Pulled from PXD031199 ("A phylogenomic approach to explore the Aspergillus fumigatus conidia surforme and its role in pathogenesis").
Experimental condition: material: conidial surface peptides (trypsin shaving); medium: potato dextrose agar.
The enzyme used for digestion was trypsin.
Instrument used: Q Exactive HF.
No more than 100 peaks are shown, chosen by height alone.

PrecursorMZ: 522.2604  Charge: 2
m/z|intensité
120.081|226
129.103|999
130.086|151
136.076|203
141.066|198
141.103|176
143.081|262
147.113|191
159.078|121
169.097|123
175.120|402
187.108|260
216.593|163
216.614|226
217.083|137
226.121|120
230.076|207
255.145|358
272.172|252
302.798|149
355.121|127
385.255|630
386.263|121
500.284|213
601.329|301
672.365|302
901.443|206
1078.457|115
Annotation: 143.081 is b2, 175.120 is y1, 217.083 is int TD, 230.076 is int DN, 255.145 is y2-17, 272.172 is y2, 355.121 is b4-17, 385.255 is y3, 500.284 is y4, 601.329 is y5, 672.365 is y6, 901.443 is y8
Peptide matches:
#1 AADNATDLPR, secure
Modifications: none; Mass error: +1.8 ppm; Residues the ladder does not order: D3-N4